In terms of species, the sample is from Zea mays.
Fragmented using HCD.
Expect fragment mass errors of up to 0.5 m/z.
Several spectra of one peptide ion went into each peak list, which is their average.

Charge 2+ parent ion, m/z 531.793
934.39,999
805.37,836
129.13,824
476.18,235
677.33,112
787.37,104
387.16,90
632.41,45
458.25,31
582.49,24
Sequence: KEETVTTVR [99%]
Modified residues: none
Chemical formula: C44H79N13O17
Monoisotopic mass: 1061.5717 Da
Intensity explained: 70%
Marked peaks: 476.18 y4, 805.37 y7, 934.39 y8, 387.16 b3, 458.25 y4-H2O, 787.37 y7-H2O